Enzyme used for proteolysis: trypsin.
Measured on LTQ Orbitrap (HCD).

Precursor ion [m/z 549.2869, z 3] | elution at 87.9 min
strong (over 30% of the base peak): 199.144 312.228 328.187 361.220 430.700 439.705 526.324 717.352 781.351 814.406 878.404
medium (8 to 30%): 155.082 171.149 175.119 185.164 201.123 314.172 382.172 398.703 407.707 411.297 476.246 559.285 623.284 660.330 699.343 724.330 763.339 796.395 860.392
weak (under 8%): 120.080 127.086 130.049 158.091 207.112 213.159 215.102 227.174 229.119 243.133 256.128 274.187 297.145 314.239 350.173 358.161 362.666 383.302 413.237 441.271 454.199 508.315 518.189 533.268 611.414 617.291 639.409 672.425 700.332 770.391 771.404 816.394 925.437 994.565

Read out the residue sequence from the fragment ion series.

Precursor: m/z 549.2869; charge: 3+; neutral mass: 1644.839 Da.

Start at 19.018 (water plus a proton) and follow the y series from the C-terminus:
y1 175.119: +156.101 = R
y2 274.187: +99.068 = V
y3 361.220: +87.033 = S
y4 476.246: +115.026 = D
y5 623.284: +147.038 = M(+15.99)
y6 724.330: +101.046 = T
y7 781.351: +57.021 = G
y8 878.404: +97.053 = P
From the final y ion to the whole peptide (MH+): 767.44 = a stretch that the mass alone does not identify

b-ion series, N-terminus onward, starting at 1.007 (a proton):
b2 199.144: +198.137 = a mass that would fit V + V
b3 312.228: +113.084 = L/I
b4 411.297: +99.069 = V
b5 526.324: +115.027 = D
b6 639.409: +113.085 = L/I

From b 639.409, y 878.404 and the neutral mass: 129.04 = E

These singly charged ions give only part of the sequence: <gap 198.137>LVDLEPGTM[+15.9949]DSVR. Leu and Ile weigh the same, so both are written L.

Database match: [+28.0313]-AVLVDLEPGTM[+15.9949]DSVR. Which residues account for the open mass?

198.137: [+28.0313]-AV, 198.137 by calculation
Peptide mass: 1644.839 Da (calculated).

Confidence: 0.90
Marked peaks: 127.09 is int. PG-CO; 155.08 is int. PG; 158.09 is y(1)-NH3; 171.15 is a(2); 175.12 is y(1); 185.16 is int. VL-CO; 199.14 is b(2); 201.12 is int. DL-CO; 213.16 is int. VL; 215.10 is int. VD; 229.12 is int. DL; 243.13 is int. LE; 256.13 is int. PGT; 274.19 is y(2); 312.23 is b(3); 328.19 is int. LVD; 358.16 is int. DLE; 361.22 is y(3); 362.67 is y(6)++; 382.17 is y(7)-H2O++; 383.30 is a(4); 407.71 is y(8)-CH4SO++; 411.30 is b(4); 430.70 is y(8)-H2O++; 439.71 is y(8)++; 441.27 is int. LVDL; 476.25 is y(4); 508.32 is b(5)-H2O; 518.19 is int. PGTM[+15.9949]D; 526.32 is b(5); 559.29 is y(5)-CH4SO; 611.41 is a(6); 623.28 is y(5); 639.41 is b(6); 660.33 is y(6)-CH4SO; 717.35 is y(7)-CH4SO; 724.33 is y(6); 763.34 is y(7)-H2O; 781.35 is y(7); 814.41 is y(8)-CH4SO; 860.39 is y(8)-H2O; 878.40 is y(8)